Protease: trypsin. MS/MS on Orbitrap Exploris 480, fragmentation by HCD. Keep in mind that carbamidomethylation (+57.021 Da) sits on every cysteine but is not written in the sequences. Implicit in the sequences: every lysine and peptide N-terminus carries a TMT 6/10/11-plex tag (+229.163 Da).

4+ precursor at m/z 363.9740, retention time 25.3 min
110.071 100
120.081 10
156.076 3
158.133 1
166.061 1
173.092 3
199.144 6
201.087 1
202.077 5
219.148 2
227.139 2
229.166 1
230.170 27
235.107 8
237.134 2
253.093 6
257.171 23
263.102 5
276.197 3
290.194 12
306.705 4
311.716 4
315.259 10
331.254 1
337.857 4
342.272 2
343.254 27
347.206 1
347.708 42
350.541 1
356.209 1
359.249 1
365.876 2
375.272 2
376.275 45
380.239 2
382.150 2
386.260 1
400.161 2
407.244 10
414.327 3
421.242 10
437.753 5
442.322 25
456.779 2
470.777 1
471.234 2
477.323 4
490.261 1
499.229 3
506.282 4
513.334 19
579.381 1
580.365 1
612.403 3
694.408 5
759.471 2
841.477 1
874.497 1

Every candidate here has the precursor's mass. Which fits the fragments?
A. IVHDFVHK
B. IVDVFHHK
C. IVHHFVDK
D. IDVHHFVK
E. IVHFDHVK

It's A: IVHDFVHK. Matched b and y ions by option: 20 for A, 8 for B, 9 for C, 7 for D and 13 for E.

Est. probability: 99%
Fragment annotation: 110.07 Imm-H, 120.08 Imm-F, 230.17 tag ion, 235.11 int. DF-CO, 237.13 int. VH, 253.09 int. HD, 257.17 y2++, 263.10 int. DF, 290.19 b3++, 306.71 y3++, 315.26 a1, 337.86 y6+++, 343.25 b1, 347.71 b4++, 359.25 y1-NH3, 376.28 y1, 380.24 y4++, 400.16 int. HDF, 414.33 a2, 421.24 b5++, 437.75 y5++, 442.32 b2, 470.78 b6++, 499.23 int. VHDF, 506.28 y6++, 513.33 y2, 579.38 b3, 612.40 y3, 694.41 b4, 759.47 y4, 841.48 b5, 874.50 y5